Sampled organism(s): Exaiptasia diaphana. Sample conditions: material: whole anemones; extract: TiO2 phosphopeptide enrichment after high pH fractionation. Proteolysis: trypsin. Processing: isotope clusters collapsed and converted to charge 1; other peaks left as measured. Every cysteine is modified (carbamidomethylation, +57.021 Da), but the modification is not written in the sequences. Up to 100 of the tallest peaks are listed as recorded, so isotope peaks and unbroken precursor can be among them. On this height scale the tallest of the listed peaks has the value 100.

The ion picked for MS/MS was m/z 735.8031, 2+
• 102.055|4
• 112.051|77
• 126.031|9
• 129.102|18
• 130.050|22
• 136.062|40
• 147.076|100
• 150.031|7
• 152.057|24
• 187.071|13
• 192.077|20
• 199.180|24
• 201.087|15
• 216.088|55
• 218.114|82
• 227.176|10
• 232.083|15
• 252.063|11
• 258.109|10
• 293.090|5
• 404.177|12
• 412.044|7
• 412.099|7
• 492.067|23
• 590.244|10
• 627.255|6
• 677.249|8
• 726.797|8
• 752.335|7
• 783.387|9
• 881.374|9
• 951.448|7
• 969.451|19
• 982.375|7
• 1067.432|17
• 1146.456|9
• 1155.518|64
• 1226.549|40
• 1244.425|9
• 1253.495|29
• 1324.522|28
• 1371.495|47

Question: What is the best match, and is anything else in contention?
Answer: {"LLKS[+79.9663]DDEGEGEAQ": 0.99}

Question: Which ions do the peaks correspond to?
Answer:
- 147.076: y(1)
- 218.114: y(2)
- 1155.518: b(11)-H3PO4
- 1226.549: b(12)-H3PO4
- 1253.495: b(11)
- 1324.522: b(12)
- 199.180: a(2)
- 130.050: y(1)-NH3
- 969.451: b(9)-H3PO4
- 1067.432: b(9)
- 201.087: y(2)-NH3
- 187.071: int. EG
- 404.177: y(4)
- 590.244: y(6)
- 227.176: b(2)
- 258.109: int. GEA
- 881.374: b(7)
- 783.387: b(7)-H3PO4
- 1244.425: y(11)
- 1146.456: y(11)-H3PO4
- 726.797: prec-H2O²⁺
- 752.335: b(6)
- 627.255: b(11)²⁺
- 102.055: Imm-E

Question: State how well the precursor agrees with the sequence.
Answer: Calculated m/z 735.8034 implies an error of -0.4 ppm.

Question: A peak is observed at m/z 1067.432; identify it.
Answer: The peak at m/z 1067.432 comes from b(9), that is, the first 9 residues (LLKSDDEGE), charge 1+.

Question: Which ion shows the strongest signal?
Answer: m/z 147.076 is labelled y(1), which refers to the last residue (Q), charge 1+.